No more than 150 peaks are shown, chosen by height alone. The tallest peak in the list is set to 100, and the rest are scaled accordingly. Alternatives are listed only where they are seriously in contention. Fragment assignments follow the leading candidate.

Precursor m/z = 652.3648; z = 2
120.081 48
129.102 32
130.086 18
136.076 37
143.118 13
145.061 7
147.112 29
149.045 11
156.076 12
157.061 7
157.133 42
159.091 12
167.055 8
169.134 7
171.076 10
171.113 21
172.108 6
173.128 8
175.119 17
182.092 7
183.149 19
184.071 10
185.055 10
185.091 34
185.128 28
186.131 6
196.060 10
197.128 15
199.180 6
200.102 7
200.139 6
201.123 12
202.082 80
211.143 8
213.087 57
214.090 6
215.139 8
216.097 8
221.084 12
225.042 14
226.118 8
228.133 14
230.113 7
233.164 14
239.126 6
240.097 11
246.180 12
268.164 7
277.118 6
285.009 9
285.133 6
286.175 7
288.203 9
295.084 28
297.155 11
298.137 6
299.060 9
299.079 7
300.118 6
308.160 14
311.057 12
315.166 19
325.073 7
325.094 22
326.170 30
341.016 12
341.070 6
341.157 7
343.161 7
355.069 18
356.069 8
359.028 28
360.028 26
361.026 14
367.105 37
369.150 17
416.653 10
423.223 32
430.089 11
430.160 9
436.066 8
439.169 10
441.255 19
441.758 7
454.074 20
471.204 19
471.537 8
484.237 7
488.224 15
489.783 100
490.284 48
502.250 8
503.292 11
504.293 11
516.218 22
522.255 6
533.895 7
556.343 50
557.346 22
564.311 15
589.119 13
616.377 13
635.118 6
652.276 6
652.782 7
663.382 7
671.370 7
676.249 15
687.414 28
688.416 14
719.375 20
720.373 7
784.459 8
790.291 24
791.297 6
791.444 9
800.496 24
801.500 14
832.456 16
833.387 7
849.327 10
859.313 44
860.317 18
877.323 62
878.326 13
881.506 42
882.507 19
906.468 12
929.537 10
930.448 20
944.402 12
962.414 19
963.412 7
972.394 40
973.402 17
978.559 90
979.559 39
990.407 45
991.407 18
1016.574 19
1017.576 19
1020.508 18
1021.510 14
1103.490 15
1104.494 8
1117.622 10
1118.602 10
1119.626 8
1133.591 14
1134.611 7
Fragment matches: y(1)-H2O 129.102; y(1)-NH3 130.086; y(1) 147.112; a(2) 185.091; b(2) 213.087; b(2) iso1 214.090; internal-PQA 297.155; b(3)-H2O 308.160; b(3) 326.170; b(4) 423.223; y(8)(2+) 441.255; y(8)(2+) iso1 441.758; y(9)(2+) 489.783; y(9)(2+) iso1 490.284; y(5) 556.343; y(5) iso1 557.346; y(6) 671.370; y(7) 784.459; y(8) 881.506; y(8) iso1 882.507; y(9) 978.559; y(9) iso1 979.559
Best hit: DPLPPLDPQAIK
Confidence in the match: very high, 99%
Mods: none; Precursor mass error: -2.5 ppm; Intensity explained: 28%; Backbone bonds with an ion: 7 of 11; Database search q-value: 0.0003; Organism: Homo sapiens; Residues the ladder does not order: D1-P2, P8-I11

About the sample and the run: The sample derives from Homo sapiens. For digestion, trypsin was used. Spectra were recorded on Q Exactive HF using HCD fragmentation.